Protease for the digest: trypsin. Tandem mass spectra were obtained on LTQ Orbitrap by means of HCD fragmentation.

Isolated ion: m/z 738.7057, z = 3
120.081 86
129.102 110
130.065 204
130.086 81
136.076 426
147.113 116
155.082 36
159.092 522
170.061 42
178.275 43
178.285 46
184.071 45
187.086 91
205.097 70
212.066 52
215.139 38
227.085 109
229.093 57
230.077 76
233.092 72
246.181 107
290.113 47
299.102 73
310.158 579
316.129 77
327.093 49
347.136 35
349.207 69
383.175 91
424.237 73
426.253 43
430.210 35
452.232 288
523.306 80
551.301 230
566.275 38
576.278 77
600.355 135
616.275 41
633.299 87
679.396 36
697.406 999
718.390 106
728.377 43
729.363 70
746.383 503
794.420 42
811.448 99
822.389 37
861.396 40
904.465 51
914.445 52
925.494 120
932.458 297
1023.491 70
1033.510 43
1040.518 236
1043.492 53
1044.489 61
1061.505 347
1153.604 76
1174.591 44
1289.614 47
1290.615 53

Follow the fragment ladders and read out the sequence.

Since the precursor at m/z 738.7057 has charge 3+, its neutral mass is 2213.095 Da.

The y ladder begins at 19.018 (water plus a proton) and is read from the C-terminus:
y1 147.113: +128.095 = K
y2 246.181: +99.068 = V
y3 600.355: +354.174 = K(+226.08)
y4 697.406: +97.051 = P
y5 811.448: +114.042 = N
y6 925.494: +114.046 = N
y7 1040.518: +115.024 = D
y8 1153.604: +113.086 = L/I
Beyond the last y ion, up to the whole peptide (MH+): 1060.50 = unidentified residues

b series from the N-terminal end, starting value H+ (1.007):
b ion 576.278: +575.271 = unidentified residues
b ion 633.299: +57.021 = G
b ion 746.383: +113.084 = L/I
b ion 932.458: +186.075 = W
b ion 1061.505: +129.047 = E
b ion 1174.591: +113.086 = L/I
b ion 1289.614: +115.023 = D

So far the sequence reads [gap 575.271]GLWELDNNPK[Biotin]VK, with masses in place of the unread parts. L is written for L/I.

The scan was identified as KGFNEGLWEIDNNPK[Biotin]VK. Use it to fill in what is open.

KGFNE weighs 575.270, for the gap of 575.271.
Total: 2213.094 Da calculated, 2213.095 Da from the precursor.

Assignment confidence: highly likely
Fragment assignments: {"147.113": "y1", "246.181": "y2", "600.355": "y3", "697.406": "y4", "349.207": "y4++", "811.448": "y5", "925.494": "y6", "1040.518": "y7", "1153.604": "y8", "576.278": "b5", "633.299": "b6", "746.383": "b7", "932.458": "b8", "1061.505": "b9", "1174.591": "b10", "1289.614": "b11", "129.102": "y1-H2O", "130.086": "y1-NH3", "679.396": "y4-H2O", "794.420": "y5-NH3", "1023.491": "y7-NH3", "430.210": "b4-NH3", "616.275": "b6-NH3", "728.377": "b7-H2O", "729.363": "b7-NH3", "914.445": "b8-H2O", "718.390": "a7", "904.465": "a8", "1033.510": "a9", "205.097": "GF internal", "229.093": "NN internal", "230.077": "DN internal", "316.129": "WE internal", "424.237": "PK[Biotin]-CO internal", "452.232": "PK[Biotin] internal", "551.301": "PK[Biotin]V internal", "566.275": "NPK[Biotin] internal", "120.081": "imm. F", "159.092": "imm. W", "1290.615": "b11 isotope"}